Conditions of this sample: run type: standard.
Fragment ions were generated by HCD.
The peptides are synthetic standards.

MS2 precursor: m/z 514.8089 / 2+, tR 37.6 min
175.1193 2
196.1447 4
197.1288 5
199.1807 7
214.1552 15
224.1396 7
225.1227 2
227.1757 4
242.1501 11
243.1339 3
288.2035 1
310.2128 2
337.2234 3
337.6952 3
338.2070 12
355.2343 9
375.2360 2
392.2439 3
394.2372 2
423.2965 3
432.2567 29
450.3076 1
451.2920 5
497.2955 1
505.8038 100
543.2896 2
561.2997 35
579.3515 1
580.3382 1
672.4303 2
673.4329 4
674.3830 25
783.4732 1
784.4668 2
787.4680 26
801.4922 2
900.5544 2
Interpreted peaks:
175.1193,y1 +R
288.2035,y2 +L
375.2360,y3 +S
432.2567,y4 +G
561.2997,y5 +E
674.3830,y6 +L
337.6952,y6++
787.4680,y7 +L
394.2372,y7++
900.5544,y8 +L
242.1501,b2 +QL
355.2343,b3 +L
543.2896,y5-H2O
224.1396,b2-H2O
225.1227,b2-NH3
337.2234,b3-H2O
338.2070,b3-NH3
450.3076,b4-H2O
451.2920,b4-NH3
579.3515,b5-H2O
580.3382,b5-NH3
214.1552,a2
505.8038,p-H2O++
199.1807,int. LL-CO
227.1757,int. LL
243.1339,int. LE
Candidate: QLLLEGSLR
Posterior probability: 99%
Alternatives: nothing close
PTMs: none
Elemental formula: C45H81N13O14
Calculated monoisotopic mass: 1027.6026 Da
Precursor error: +0.6 ppm
Bond coverage: 8 of 8
Neutral mass: 1027.603 Da